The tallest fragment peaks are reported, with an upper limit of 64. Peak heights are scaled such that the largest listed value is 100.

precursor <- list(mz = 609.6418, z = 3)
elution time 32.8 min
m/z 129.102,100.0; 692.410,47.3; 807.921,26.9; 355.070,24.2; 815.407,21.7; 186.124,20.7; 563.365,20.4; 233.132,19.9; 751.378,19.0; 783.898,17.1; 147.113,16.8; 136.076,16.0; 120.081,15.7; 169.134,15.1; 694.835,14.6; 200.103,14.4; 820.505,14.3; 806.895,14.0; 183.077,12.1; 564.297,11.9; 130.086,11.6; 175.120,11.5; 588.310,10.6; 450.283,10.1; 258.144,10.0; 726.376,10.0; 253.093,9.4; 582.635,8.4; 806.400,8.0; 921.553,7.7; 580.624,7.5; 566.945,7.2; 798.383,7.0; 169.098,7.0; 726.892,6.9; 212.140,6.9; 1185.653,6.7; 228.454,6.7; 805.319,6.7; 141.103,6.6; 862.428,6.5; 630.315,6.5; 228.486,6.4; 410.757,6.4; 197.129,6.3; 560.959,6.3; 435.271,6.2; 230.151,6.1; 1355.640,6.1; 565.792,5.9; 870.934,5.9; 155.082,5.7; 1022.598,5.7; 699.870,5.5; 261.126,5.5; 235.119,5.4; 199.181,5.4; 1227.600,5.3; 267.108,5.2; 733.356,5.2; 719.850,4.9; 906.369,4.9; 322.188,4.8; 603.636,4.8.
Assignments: imm. F 120.08; y1-H2O 129.10; y1-NH3 130.09; imm. Y 136.08; y1 147.11; b2-CH4SO 197.13; a2 233.13; b2 261.13; y6++ 410.76; y3 450.28; y4 563.37; p-CH4SO+++ 588.31; p-H2O+++ 603.64; y5 692.41; y12++ 783.90; b6 805.32; y6 820.51; b7 906.37; y7 921.55; y8 1022.60; y9 1185.65
Assignment: M[Oxidation]LDHEYTTKEIFRK, probability 99%
Mods: oxidation on M1
Elemental formula: C81H127N21O25S
Monoisotopic mass: 1825.9033 Da
Precursor mass error: +0.2 ppm
Bonds covered: 9 of 13
Observed mass: 1825.904 Da

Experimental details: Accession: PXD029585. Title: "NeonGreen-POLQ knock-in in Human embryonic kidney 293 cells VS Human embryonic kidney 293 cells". This one is from Homo sapiens. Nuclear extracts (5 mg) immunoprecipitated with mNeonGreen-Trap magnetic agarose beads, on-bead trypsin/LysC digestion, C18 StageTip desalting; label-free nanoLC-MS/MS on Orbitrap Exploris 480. The sample: strain: HEK-293T; material: nuclear extract; extract: mNeonGreen-Trap immunoprecipitation. Enzyme used for proteolysis: trypsin. Spectra from Orbitrap Exploris 480, fragmentation method HCD.